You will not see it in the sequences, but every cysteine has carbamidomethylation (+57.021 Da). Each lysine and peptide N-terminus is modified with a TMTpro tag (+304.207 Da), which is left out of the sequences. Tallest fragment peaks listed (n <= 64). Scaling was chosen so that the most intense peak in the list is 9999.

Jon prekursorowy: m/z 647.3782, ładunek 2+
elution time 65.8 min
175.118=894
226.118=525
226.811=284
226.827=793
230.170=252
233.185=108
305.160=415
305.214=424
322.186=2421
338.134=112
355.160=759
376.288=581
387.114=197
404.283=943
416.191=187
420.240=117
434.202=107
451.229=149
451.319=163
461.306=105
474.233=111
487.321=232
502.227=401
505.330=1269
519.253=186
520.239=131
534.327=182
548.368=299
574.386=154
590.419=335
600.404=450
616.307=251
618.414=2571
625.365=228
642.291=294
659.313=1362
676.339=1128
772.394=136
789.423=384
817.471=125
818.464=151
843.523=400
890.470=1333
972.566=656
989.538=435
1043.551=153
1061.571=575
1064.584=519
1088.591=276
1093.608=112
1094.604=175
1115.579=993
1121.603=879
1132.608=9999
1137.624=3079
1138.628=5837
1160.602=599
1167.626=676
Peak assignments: y1 = 175.118; y2 = 322.186; y3 = 451.229; y5 = 676.339; y6 = 789.423; y7 = 890.470; b1 = 404.283; b2 = 505.330; b3 = 618.414; b5 = 843.523; b6 = 972.566; y2-NH3 = 305.160; y3-NH3 = 434.202; y5-NH3 = 659.313; y6-NH3 = 772.394; b2-H2O = 487.321; b3-H2O = 600.404; a1 = 376.288; a3 = 590.419; PQE internal = 355.160; PQEF internal = 502.227; cleaved tag = 305.214
Top candidate: VTLPQEFR
Certainty: 99%
Modifications: only the fixed ones
Formula: C53[13C]7H97N13[15N]2O16
Theoretical neutral mass: 1292.7413 Da
Precursor mass error: +0.4 ppm
Explained intensity: 37%
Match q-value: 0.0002
Organism: Bdellovibrio bacteriovorus
Neutral mass: 1292.742 Da
Order not shown by the fragments: P4-Q5

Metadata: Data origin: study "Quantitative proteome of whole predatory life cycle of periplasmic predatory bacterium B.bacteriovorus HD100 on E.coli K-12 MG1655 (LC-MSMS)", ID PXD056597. This sample is of Bdellovibrio bacteriovorus HD100 origin. Enzymatic digestion was performed using trypsin. Instrument: Orbitrap Fusion Lumos.